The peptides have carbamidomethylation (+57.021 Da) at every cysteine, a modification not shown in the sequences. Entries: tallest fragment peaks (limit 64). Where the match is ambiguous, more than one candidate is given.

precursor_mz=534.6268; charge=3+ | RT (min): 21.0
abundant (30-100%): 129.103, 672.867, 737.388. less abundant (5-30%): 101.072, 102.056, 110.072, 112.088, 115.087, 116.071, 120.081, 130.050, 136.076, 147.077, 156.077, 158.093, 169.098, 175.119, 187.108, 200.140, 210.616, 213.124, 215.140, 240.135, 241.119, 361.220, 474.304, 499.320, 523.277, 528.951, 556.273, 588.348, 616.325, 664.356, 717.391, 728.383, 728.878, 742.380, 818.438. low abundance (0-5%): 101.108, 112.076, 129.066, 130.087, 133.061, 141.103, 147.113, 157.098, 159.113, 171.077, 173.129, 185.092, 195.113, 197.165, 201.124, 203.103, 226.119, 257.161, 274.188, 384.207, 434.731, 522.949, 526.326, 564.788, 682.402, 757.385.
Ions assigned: [(737.388, "y12²⁺"), (672.867, "y11²⁺"), (361.220, "y3"), (175.119, "y1"), (588.348, "y5"), (528.951, "parent-NH3³⁺"), (728.878, "y12-NH3²⁺"), (102.056, "immonium E"), (728.383, "y12-H2O²⁺"), (474.304, "y4"), (717.391, "y6"), (187.108, "internal SV"), (818.438, "y7"), (240.135, "b2-H2O"), (101.072, "immonium Q"), (616.325, "y10²⁺"), (664.356, "y11-NH3²⁺"), (112.088, "immonium R-NH3"), (158.093, "y1-NH3"), (556.273, "b9-NH3²⁺"), (241.119, "b2-NH3"), (169.098, "internal SV-H2O"), (101.108, "a1"), (384.207, "b6-NH3²⁺"), (564.788, "b9²⁺"), (274.188, "y2"), (434.731, "b7-NH3²⁺"), (201.124, "internal IS"), (159.113, "internal SV-CO"), (173.129, "internal IS-CO"), (257.161, "y2-NH3")]
Call: KEIRQETENISVR, very strong
PTMs: none; Elemental formula: C66H116N22O24; Monoisotopic mass: 1600.8533 Da; Precursor error: +3.3 ppm; Share of listed intensity explained: 55%; Backbone bonds with an ion: 10 of 12; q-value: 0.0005; Cleavage: one end was not made by the enzyme; Order not fixed by the main ion series: R4-E6

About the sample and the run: organism=Macrostomum lignano. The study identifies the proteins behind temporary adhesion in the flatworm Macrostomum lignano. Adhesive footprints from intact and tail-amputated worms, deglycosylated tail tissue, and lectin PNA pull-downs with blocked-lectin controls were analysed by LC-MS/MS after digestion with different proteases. Digestion protease: Lys-N. Spectra from Q Exactive, fragmentation method HCD.